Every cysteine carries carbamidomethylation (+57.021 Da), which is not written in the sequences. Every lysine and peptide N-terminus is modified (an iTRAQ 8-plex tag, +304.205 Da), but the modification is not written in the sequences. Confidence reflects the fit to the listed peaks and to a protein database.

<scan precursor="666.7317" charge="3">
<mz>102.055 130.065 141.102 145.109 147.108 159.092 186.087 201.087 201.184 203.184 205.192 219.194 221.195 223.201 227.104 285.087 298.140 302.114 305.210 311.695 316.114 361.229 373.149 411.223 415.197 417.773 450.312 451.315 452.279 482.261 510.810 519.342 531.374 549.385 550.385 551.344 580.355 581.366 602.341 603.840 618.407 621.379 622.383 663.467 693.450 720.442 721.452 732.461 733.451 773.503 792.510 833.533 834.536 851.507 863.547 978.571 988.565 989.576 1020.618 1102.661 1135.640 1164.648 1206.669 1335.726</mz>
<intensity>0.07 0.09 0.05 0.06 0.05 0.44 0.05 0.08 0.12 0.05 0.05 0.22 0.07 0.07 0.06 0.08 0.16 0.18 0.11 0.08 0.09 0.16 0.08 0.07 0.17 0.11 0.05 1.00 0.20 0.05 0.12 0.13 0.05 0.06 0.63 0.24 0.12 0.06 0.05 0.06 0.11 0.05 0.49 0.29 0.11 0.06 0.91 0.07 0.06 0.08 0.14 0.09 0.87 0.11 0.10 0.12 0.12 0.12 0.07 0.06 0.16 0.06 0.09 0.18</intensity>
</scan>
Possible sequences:
* FVAVLWDAELVK	99%
Modified residues: only the fixed ones | Chemical formula: C82[13C]14H152N20[15N]2O23 | Monoisotopic mass: 1997.1811 Da | Explained intensity: 67% | Cleavages seen: 11 of 11 | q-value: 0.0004 | Neutral mass: 1997.173 Da
Peak annotations: 102.055 immonium E; 159.092 immonium W; 201.087 int. AE; 302.114 int. WD; 305.210 intact tag; 316.114 int. DAE; 373.149 int. WDA; 415.197 int. LWD; 451.315 y1; 452.279 b1; 550.385 y2; 551.344 b2; 622.383 b3; 663.467 y3; 721.452 b4; 792.510 y4; 834.536 b5; 863.547 y5; 978.571 y6; 1020.618 b6; 1135.640 b7; 1164.648 y7; 1206.669 b8; 1335.726 b9

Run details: Organism(s): Phaeodactylum tricornutum. The sample: material: cells. The protease used was trypsin. Note that the instrument was LTQ Orbitrap Velos.